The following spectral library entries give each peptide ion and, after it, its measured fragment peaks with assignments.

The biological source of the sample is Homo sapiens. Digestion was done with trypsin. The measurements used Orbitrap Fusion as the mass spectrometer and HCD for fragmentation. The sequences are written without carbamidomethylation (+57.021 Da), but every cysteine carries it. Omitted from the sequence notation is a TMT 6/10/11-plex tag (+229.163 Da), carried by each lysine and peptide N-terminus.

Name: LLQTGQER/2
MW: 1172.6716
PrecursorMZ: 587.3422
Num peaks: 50
146.646 5
158.091 14 y1-NH3
175.119 54 y1
175.155 6
186.153 6
188.158 6
226.270 39
230.169 100 whole tag
230.941 5
237.143 4
240.095 5
242.150 5 int. LQ
269.124 12
287.133 13 y2-NH3
304.160 5 y2
309.612 5
315.259 34 a1
343.254 52 b1
376.272 11
380.151 8
397.183 7
437.180 5
444.297 8
455.185 8
456.336 30 b2
489.236 7 y4
504.332 8
554.821 8
565.835 10
573.262 8 y5-NH3
578.831 6 precursor-NH3++
584.399 28 b3
590.287 13 y5
685.441 16 b4
701.321 8 y6-NH3
718.345 11 y6
730.425 14
742.461 14 b5
831.428 42 y7
842.525 9 a6
870.525 13 b6
944.514 17
956.550 5
998.531 9
999.544 15
1000.535 10
1001.551 8
1015.551 32
1016.553 76
1019.568 56
Posterior probability: 0.99